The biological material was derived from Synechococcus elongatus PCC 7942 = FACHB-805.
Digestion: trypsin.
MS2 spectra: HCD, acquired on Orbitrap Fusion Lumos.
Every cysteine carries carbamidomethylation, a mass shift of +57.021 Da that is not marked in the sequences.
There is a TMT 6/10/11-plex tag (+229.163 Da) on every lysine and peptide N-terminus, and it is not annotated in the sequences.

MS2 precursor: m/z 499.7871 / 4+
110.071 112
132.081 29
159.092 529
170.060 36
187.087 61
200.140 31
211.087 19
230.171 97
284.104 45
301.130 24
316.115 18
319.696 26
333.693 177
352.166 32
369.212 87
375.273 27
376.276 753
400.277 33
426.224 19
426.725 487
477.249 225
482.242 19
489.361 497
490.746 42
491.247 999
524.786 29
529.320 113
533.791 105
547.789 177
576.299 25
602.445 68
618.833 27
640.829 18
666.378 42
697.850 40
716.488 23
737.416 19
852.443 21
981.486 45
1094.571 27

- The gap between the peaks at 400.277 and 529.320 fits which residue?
  Here the gap is 129.043, a match for glutamate (E) with its residue mass of 129.043.

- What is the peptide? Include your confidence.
  VAEHADEIWNLLK
Estimated confidence: 99%

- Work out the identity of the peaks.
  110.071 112 H immonium
132.081 29 unknown
159.092 529 W immonium
170.060 36 unknown
187.087 61 unknown
200.140 31 unknown
211.087 19 unknown
230.171 97 intact tag
284.104 45 unknown
301.130 24 int WN
316.115 18 int ADE
319.696 26 unknown
333.693 177 b4^2
352.166 32 unknown
369.212 87 b5^2
375.273 27 unknown
376.276 753 y1
400.277 33 b2
426.224 19 unknown
426.725 487 b6^2
477.249 225 unknown
482.242 19 b7-H2O^2
489.361 497 y2
490.746 42 unknown
491.247 999 b7^2
524.786 29 unknown
529.320 113 b3
533.791 105 unknown
547.789 177 b8^2
576.299 25 unknown
602.445 68 y3
618.833 27 unknown
640.829 18 b9^2
666.378 42 b4
697.850 40 b10^2
716.488 23 y4
737.416 19 b5
852.443 21 b6
981.486 45 b7
1094.571 27 b8

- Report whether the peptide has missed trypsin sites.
  It has none.